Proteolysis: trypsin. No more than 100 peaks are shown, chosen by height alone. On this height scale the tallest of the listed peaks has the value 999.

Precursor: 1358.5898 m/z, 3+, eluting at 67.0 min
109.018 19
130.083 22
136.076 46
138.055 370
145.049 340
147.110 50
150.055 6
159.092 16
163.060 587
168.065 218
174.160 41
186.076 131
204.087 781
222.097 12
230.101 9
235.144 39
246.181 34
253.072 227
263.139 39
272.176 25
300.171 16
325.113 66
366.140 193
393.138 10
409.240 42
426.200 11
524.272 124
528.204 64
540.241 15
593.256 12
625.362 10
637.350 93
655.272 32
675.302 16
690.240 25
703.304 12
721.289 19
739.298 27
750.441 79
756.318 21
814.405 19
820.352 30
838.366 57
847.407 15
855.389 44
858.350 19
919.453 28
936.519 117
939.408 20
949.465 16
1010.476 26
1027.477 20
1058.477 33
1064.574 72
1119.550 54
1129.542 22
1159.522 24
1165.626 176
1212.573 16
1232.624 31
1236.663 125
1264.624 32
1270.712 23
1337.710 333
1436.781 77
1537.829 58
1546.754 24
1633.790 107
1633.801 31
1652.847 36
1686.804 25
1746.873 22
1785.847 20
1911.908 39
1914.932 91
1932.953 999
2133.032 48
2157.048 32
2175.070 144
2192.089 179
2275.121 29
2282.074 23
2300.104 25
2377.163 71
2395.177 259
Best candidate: YVYNDTVTATQWLIDYVK, glycosylated (about 1882 Da of glycan, composition uncertain) [probable]
Measured neutral mass: 4072.748 Da
Peak assignments:
- 136.076: immonium Y
- 138.055: HexNAc fragment
- 147.110: y1+
- 159.092: immonium W
- 168.065: HexNAc-2H2O
- 186.076: HexNAc-H2O
- 204.087: HexNAc
- 235.144: a2+
- 246.181: y2+
- 263.139: b2+
- 272.176: int(WL-CO)
- 300.171: int(WL)
- 366.140: HexHexNAc
- 393.138: int(YND)
- 409.240: y3+
- 426.200: b3+
- 524.272: y4+
- 540.241: b4+
- 637.350: y5+
- 655.272: b5+
- 739.298: b6-NH3+
- 750.441: y6+
- 756.318: b6+
- 838.366: b7-NH3+
- 855.389: b7+
- 936.519: y7+
- 939.408: b8-NH3+
- 1027.477: b9+
- 1064.574: y8+
- 1165.626: y9+
- 1236.663: y10+
- 1337.710: y11+
- 1436.781: y12+
- 1537.829: y13+
- 1652.847: y14+
- 2192.089: Y0+
- 2395.177: Y1+